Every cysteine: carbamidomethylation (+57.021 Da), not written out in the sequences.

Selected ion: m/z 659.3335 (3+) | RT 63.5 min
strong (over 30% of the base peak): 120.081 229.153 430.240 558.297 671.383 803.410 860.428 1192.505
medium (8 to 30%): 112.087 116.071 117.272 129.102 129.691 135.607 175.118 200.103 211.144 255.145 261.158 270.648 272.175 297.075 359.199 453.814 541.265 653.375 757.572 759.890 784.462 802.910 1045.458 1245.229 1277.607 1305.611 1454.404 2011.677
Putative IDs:
- [+42.0106]-TLDSWRDEFLIQASPR - probable
PTMs: acetylation on the N-terminus; Theoretical neutral mass: 1974.9799 Da; Error: -0.6 ppm; Explained intensity: 78%; Observed mass: 1974.979 Da
Peak identities: 112.087: immonium R-NH3; 116.071: a(1); 120.081: immonium F; 175.118: y(1); 200.103: int QA; 229.153: a(2); 255.145: y(2)-NH3; 261.158: int FL; 270.648: y(5)-H2O++; 272.175: y(2); 359.199: y(3); 430.240: y(4); 541.265: y(5)-NH3; 558.297: y(5); 653.375: y(6)-H2O; 671.383: y(6); 784.462: y(7); 802.910: y(13)++; 860.428: y(14)++; 1045.458: b(8); 1192.505: b(9); 1277.607: a(10); 1305.611: b(10)

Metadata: The sample originates from Homo sapiens. Experimental condition: run type: fraction series; material: kidney cortex biopsy, pooled; fraction: gel slice 20. The protease used was trypsin. The instrument used was Q Exactive HF.